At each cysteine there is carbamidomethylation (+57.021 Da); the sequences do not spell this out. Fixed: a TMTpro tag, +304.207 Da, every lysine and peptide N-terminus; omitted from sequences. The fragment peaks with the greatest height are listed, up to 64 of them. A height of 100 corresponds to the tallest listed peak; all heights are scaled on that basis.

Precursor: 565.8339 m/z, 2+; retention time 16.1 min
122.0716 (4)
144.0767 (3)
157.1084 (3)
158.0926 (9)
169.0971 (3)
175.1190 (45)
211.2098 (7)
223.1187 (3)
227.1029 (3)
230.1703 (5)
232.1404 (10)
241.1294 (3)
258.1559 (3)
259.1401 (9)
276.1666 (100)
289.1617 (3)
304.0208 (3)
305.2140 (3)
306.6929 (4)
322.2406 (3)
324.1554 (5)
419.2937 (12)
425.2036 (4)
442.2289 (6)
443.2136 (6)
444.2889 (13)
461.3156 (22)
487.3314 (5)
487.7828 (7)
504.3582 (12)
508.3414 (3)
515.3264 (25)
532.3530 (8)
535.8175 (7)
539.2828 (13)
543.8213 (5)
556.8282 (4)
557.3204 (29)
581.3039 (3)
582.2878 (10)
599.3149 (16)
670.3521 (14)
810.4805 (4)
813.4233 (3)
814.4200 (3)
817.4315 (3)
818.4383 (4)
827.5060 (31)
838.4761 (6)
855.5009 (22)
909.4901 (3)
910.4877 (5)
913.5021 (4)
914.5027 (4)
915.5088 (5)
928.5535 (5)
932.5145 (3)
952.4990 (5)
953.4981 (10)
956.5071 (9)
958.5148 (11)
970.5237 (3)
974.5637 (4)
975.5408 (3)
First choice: RAPPETR, probability 95%
Modifications: only the fixed ones | Molecular formula: C42[13C]7H84N14[15N]2O14 | Calculated mass: 1129.6528 Da | Precursor error: +0.4 ppm | Intensity explained: 65% | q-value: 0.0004
Ion assignments:
- y(1), 175.1190
- y(2), 276.1666
- y(5), 599.3149
- y(6), 670.3521
- b(1), 461.3156
- b(2), 532.3530
- b(5), 855.5009
- y(1)-H2O, 157.1084
- y(1)-NH3, 158.0926
- y(2)-H2O, 258.1559
- y(2)-NH3, 259.1401
- y(5)-H2O, 581.3039
- y(5)-NH3, 582.2878
- b(2)-NH3, 515.3264
- b(5)-NH3, 838.4761
- a(2), 504.3582
- a(5), 827.5060
- precursor-H2O++, 556.8282
- precursor-NH3++, 557.3204
- int AP, 169.0971
- int PE, 227.1029
- int PPE, 324.1554
- int PPET, 425.2036
- intact tag, 305.2140

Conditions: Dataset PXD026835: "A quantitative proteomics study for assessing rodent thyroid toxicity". The sample was taken from Rattus norvegicus. Experimental condition: strain: Wistar (RjHan:WI), male; material: liver; fraction: 2. The proteins had been digested by trypsin. Acquisition details: instrument Q Exactive HF, fragmentation HCD.